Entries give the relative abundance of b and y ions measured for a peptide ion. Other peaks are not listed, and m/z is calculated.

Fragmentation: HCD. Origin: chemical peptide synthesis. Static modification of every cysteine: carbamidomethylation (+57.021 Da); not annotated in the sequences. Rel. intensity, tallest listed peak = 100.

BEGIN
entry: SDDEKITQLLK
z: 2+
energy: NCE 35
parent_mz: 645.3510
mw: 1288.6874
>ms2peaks
147.1128 100.00 y1
203.0663 46.68 b2
260.1969 63.87 y2
318.0932 67.04 b3
373.2809 22.80 y3
422.2867 11.96 y7++
447.1358 23.32 b4
459.2142 8.42 b8++
486.8080 14.72 y8++
501.3395 10.32 y4
544.3215 26.56 y9++
575.2308 11.96 b5
601.8350 10.10 y10++
602.3872 53.81 y5
688.3148 38.23 b6
715.4713 56.49 y6
789.3625 14.42 b7
843.5662 27.86 y7
917.4211 27.73 b8
972.6088 8.75 y8
1030.5051 17.53 b9
1087.6357 6.99 y9
1143.5892 4.97 b10
END

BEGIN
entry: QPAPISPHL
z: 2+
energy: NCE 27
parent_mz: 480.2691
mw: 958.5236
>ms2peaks
132.1019 44.46 y1
269.1608 35.33 y2
332.1949 100.00 y6++
366.2136 30.62 y3
453.2456 42.38 y4
566.3297 15.82 y5
663.3824 24.89 y6
691.3774 44.80 b7
734.4196 22.86 y7
END

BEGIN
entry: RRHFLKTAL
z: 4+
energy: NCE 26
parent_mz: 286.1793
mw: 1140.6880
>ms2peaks
132.1019 59.38 y1
150.7610 18.70 b3+++
157.1084 19.19 b2++
225.6378 56.59 b3++
299.1721 58.98 b4++
313.2095 42.14 b2
313.8594 55.57 b7+++
337.5384 17.20 b8+++
355.7141 30.40 b5++
419.7616 100.00 b6++
432.2816 26.20 y4
END

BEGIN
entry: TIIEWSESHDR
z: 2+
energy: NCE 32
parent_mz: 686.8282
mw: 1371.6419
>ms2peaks
175.1190 18.91 y1
215.1390 100.00 b2
290.1459 7.29 y2
328.2231 15.89 b3
427.2048 5.73 y3
457.2657 13.65 b4
458.6990 17.07 y7++
514.2368 33.35 y4
523.2203 11.66 y8++
579.7623 32.84 y9++
636.3044 4.33 y10++
730.3115 69.92 y6
916.3907 88.57 y7
1045.4333 82.18 y8
1158.5175 80.96 y9
END

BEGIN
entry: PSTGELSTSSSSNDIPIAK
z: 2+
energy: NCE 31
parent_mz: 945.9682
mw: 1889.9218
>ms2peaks
147.1128 5.45 y1
185.0921 6.02 b2
218.1499 21.56 y2
286.1397 3.31 b3
331.2340 2.83 y3
343.1612 4.38 b4
428.2867 100.00 y4
472.2038 20.72 b5
541.3708 16.33 y5
585.2878 14.51 b6
656.3978 1.82 y6
672.3199 8.01 b7
770.4407 2.63 y7
773.3676 2.79 b8
857.4727 3.38 y8
860.3996 2.89 b9
944.5048 5.60 y9
1031.5367 7.93 y10
1118.5688 12.20 y11
1219.6165 10.87 y12
1235.5386 1.48 b13
1306.6486 21.26 y13
1350.5656 16.77 b14
1419.7325 8.98 y14
1463.6497 7.46 b15
1605.7966 3.89 y16
END

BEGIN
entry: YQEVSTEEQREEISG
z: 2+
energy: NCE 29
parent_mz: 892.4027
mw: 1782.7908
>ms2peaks
163.0713 7.22 y2
276.1554 3.97 y3
292.1292 97.22 b2
421.1718 84.52 b3
520.2402 17.97 b4
607.2722 3.62 b5
690.3417 13.93 y6
708.3199 1.58 b6
754.8286 20.28 b12++
810.8710 1.85 y14++
811.3707 4.74 b13++
818.4003 10.91 y7
837.3625 2.47 b7
947.4429 17.79 y8
1076.4855 18.95 y9
1177.5331 27.56 y10
1250.5648 2.62 b10
1264.5652 100.00 y11
1363.6335 36.33 y12
1379.6074 3.32 b11
1492.6761 52.93 y13
1508.6499 13.24 b12
1621.7340 1.89 b13
END

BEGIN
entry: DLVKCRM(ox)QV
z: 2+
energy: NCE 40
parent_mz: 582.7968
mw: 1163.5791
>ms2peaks
118.0863 6.22 y1
229.1183 100.00 b2
246.1448 2.43 y2
328.1867 5.22 b3
386.7104 6.32 b6++
393.1802 1.86 y3
419.2071 25.22 y6++
460.2281 3.99 b7++
468.7413 11.35 y7++
524.2573 2.46 b8++
525.2833 2.69 y8++
549.2814 5.24 y4
616.3123 2.59 b5
709.3120 29.47 y5
772.4134 3.79 b6
837.4070 32.15 y6
919.4488 3.07 b7
936.4753 8.95 y7
END

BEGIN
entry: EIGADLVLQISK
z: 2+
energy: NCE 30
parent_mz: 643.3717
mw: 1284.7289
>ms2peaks
147.1128 6.03 y1
234.1448 25.78 y2
243.1339 21.88 b2
300.1554 9.64 b3
347.2289 21.51 y3
371.1925 1.48 b4
475.2875 20.68 y4
486.2195 2.73 b5
578.8505 1.16 y11++
588.3715 61.91 y5
599.3035 2.65 b6
687.4399 52.73 y6
698.3719 3.97 b7
800.5240 29.74 y7
811.4560 2.58 b8
915.5510 58.79 y8
986.5881 10.57 y9
1043.6095 100.00 y10
END

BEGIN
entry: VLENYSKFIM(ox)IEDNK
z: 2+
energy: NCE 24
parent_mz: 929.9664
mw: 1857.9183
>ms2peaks
261.1557 100.00 y2
376.1827 42.60 y3
505.2253 27.15 y4
618.3093 30.59 y5
619.3086 52.88 b5
765.3447 60.64 y6
823.8901 49.39 y13++
880.4322 74.95 y14++
1025.4972 27.71 y8
1153.5922 27.34 y9
1240.6241 47.71 y10
1598.7771 33.08 b13
END

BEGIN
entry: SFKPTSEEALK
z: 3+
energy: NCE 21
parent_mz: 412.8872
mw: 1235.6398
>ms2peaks
147.1128 12.98 y1
235.1077 16.47 b2
260.1969 5.86 y2
281.1552 3.89 b5++
295.1632 1.88 y5++
331.2340 15.70 y3
338.6792 6.24 y6++
389.1925 3.97 b7++
389.2031 3.97 y7++
437.7295 10.74 y8++
453.7138 2.79 b8++
460.2766 30.44 y4
501.7769 100.00 y9++
561.3031 8.70 b5
575.3112 24.12 y10++
589.3192 21.48 y5
648.3351 7.09 b6
676.3512 14.54 y6
777.3777 6.25 b7
777.3989 6.25 y7
874.4517 23.75 y8
906.4203 1.88 b8
977.4575 3.11 b9
END

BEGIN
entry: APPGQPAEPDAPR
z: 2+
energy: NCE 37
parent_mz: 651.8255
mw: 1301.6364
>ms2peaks
169.0972 37.52 b2
175.1190 7.31 y1
266.1499 2.65 b3
272.1717 9.23 y2
323.1714 4.32 b4
343.2088 68.21 y3
426.7141 4.23 y8++
451.2299 13.28 b5
458.2358 1.01 y4
548.2827 1.47 b6
555.2885 41.33 y5
567.7805 7.26 y11++
616.3069 43.12 y12++
619.3198 0.33 b7
684.3311 4.43 y6
748.3624 0.64 b8
755.3682 5.90 y7
852.4210 100.00 y8
960.4421 1.51 b10
980.4796 3.04 y9
1037.5011 16.96 y10
1134.5538 81.69 y11
END

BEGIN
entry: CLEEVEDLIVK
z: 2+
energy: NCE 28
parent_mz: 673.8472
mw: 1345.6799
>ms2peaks
147.1128 9.29 y1
246.1812 13.89 y2
274.1220 52.88 b2
359.2653 7.55 y3
403.1646 31.45 b3
408.2473 0.56 y7++
472.3493 9.05 y4
537.2899 0.45 y9++
587.3763 9.30 y5
593.8319 1.05 y10++
631.2756 5.22 b5
716.4189 30.71 y6
760.3182 2.04 b6
815.4873 32.86 y7
875.3452 2.50 b7
944.5299 42.58 y8
988.4292 4.36 b8
1073.5725 100.00 y9
1101.5133 2.66 b9
1186.6565 6.87 y10
END